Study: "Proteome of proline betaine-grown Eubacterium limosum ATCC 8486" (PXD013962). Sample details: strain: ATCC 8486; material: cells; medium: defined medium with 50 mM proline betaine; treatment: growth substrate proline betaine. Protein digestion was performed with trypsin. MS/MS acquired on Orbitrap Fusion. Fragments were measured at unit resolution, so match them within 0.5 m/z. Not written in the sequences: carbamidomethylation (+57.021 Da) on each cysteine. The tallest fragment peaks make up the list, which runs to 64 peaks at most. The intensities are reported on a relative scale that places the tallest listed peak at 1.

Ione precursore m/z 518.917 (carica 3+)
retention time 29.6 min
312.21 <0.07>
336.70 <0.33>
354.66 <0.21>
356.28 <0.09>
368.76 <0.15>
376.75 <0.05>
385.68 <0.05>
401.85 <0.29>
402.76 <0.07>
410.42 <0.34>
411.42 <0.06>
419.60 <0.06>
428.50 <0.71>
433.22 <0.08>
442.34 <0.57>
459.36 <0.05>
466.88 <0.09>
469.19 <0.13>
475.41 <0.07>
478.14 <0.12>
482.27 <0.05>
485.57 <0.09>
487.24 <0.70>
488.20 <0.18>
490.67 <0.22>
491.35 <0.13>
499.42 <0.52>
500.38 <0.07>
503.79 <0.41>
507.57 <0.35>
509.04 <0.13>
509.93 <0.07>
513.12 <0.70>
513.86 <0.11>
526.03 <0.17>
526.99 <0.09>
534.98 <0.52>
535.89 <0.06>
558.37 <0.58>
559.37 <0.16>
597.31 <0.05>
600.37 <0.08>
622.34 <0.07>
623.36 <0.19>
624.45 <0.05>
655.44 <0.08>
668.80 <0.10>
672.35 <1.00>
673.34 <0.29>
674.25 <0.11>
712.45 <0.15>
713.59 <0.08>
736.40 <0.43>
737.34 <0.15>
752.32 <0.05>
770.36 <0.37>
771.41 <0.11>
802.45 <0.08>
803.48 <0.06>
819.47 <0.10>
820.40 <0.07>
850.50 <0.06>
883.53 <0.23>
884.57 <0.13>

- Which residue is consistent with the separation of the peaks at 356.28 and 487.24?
  Taking the difference yields 130.96, in agreement with methionine (M), residue mass 131.04.

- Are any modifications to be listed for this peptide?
  No, there is none to report.

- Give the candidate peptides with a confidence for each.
  IQHEDIFNAMHSI
P(correct): 0.99
Alternatives: none

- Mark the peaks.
  312.21 -> b5²⁺; 336.70 -> y6²⁺; 356.28 -> y3; 368.76 -> b6²⁺; 410.42 -> y7²⁺; 442.34 -> b7²⁺; 466.88 -> y8²⁺; 487.24 -> y4; 488.20 -> y4+i; 499.42 -> b8²⁺; 513.12 -> prec-H2O³⁺; 526.03 -> b9-H2O²⁺; 534.98 -> b9²⁺; 558.37 -> y5; 559.37 -> y5+i; 600.37 -> b10²⁺; 623.36 -> b5; 624.45 -> b5+i; 668.80 -> b11²⁺; 672.35 -> y6; 673.34 -> y6+i; 712.45 -> b12²⁺ or y12-H2O²⁺; 736.40 -> b6; 737.34 -> b6+i; 802.45 -> y7-NH3; 819.47 -> y7; 883.53 -> b7; 884.57 -> b7+i

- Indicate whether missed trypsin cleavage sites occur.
  No missed cleavages.